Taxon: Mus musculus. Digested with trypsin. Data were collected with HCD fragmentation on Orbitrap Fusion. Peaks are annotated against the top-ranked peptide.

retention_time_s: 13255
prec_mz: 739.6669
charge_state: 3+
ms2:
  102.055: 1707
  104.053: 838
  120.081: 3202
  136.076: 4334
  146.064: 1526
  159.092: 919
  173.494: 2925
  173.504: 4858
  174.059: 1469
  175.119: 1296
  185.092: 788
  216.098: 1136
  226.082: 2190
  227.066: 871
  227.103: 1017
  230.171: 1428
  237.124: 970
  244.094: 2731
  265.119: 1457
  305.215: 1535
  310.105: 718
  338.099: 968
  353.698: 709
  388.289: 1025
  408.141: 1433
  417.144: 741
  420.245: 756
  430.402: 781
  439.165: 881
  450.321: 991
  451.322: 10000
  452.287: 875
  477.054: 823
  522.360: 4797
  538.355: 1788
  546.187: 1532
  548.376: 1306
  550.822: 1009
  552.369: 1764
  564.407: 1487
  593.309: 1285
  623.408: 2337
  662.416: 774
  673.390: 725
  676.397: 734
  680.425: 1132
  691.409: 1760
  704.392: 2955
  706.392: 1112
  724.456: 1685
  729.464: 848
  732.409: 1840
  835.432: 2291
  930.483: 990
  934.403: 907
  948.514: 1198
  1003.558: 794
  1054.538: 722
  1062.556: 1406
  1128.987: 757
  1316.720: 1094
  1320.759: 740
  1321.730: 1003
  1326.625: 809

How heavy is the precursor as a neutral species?
2215.979 Da, which is the difference m/z − 1.00728 multiplied by 3.

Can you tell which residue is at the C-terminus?
Lysine, written K.

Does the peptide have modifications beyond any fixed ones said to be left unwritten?
Yes. Mods: acetylation on the N-terminus and a TMTpro tag on K15.

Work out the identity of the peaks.
451.322 -> y(1) +K(tmtpro), 522.360 -> y(2) +A, 623.408 -> y(3) +T, 724.456 -> y(4) +T, 174.059 -> b(1) +(ac)-M, 417.144 -> b(3) +EN, 546.187 -> b(4) +E, 146.064 -> a(1), 408.141 -> int. YED, 102.055 -> E immonium, 104.053 -> M immonium, 120.081 -> F immonium, 136.076 -> Y immonium, 305.215 -> tag ion

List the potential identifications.
(ac)-MENEFTYEDYETTAK(tmtpro) - 0.99
Apparently also in the isolation window: (tmtpro)-C(cam)QLEINFNTLQTK(tmtpro) (3+), giving 552.369 -> y(2), 593.309 -> b(2), 680.425 -> y(3), 706.392 -> b(3), 835.432 -> b(4), 948.514 -> b(5), 1062.556 -> b(6)